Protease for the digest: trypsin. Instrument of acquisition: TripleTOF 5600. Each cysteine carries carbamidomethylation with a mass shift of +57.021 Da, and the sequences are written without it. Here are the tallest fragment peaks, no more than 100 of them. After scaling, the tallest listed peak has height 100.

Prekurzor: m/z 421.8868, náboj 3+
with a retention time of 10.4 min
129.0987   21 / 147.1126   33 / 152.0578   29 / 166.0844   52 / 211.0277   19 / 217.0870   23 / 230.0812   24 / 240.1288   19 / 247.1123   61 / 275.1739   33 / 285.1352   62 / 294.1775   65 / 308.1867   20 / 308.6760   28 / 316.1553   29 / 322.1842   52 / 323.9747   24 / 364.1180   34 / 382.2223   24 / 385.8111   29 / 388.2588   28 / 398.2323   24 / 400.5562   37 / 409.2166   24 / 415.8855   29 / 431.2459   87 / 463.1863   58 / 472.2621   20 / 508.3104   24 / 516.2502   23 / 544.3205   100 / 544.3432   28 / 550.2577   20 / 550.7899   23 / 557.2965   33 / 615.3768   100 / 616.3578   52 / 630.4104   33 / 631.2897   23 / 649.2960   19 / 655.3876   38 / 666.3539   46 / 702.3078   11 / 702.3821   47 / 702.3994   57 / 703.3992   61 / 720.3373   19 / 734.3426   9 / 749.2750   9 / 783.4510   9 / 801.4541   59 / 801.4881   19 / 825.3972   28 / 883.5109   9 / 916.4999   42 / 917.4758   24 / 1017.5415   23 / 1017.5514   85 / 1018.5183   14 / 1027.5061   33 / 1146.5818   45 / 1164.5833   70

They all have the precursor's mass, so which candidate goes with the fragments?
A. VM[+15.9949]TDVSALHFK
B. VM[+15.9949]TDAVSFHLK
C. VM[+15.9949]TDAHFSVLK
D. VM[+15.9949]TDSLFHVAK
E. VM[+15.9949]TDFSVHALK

A (VM[+15.9949]TDVSALHFK). b and y ion matches: 14 for A, 9 for B, 7 for C, 7 for D and 7 for E.

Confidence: 99%
Ion assignments: 147.1126 y1 | 247.1123 b2 | 294.1775 y2 | 308.1867 y5(2+) | 364.1180 internal M[+15.9949]TD | 400.5562 p-CH4SO(3+) | 415.8855 p-H2O(3+) | 431.2459 y3 | 463.1863 b4 | 544.3205 y4 | 550.2577 b10-H2O(2+) | 615.3768 y5 | 631.2897 b6-H2O | 649.2960 b6 | 702.3078 b7-H2O | 702.3994 y6 | 720.3373 b7 | 783.4510 y7-H2O | 801.4541 y7 | 916.4999 y8 | 1017.5415 y9 | 1146.5818 y10-H2O | 1164.5833 y10